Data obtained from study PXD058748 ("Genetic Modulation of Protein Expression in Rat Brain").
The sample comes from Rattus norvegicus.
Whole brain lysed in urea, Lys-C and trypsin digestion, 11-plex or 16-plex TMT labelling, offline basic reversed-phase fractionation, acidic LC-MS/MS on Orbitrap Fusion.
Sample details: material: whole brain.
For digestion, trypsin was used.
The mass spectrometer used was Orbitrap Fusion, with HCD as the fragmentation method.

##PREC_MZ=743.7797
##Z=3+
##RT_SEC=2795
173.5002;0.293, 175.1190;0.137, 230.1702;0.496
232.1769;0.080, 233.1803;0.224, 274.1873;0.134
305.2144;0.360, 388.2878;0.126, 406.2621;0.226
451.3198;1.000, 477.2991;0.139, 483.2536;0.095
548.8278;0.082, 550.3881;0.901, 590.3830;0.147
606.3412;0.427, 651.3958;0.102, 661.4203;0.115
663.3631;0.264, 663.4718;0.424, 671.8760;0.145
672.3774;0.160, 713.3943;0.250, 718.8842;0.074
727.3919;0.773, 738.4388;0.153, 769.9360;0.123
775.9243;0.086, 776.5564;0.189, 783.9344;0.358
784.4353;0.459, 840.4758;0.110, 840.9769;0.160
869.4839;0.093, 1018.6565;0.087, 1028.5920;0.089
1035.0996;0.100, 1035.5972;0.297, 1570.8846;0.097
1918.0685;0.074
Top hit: (+304.21)-TK(+304.21)EEDNQLIVK(+304.21)
ID confidence: firm
Modifications: a TMTpro tag on the N-terminus, a TMTpro tag on K2 and a TMTpro tag on K11
Chemical formula: C80[13C]21H172N18[15N]6O30
Theoretical neutral mass: 2228.3198 Da
Mass error: -1.1 ppm
From protein: CD82 antigen (Cd82, O70352)
Location: 179-189
Observed mass: 2228.317 Da
Residues the ladder does not order: K2-E4
What each peak is: 305.2144 [tag ion], 406.2621 [b1], 451.3198 [y1], 548.8278 [b4^2+], 550.3881 [y2], 606.3412 [b5^2+], 663.3631 [b6^2+], 663.4718 [y3], 718.8842 [b7-NH3^2+], 727.3919 [b7^2+], 776.5564 [y4], 783.9344 [b8^2+], 784.4353 [b8^2+ M+1], 840.4758 [b9^2+], 840.9769 [b9^2+ M+1], 1018.6565 [y6]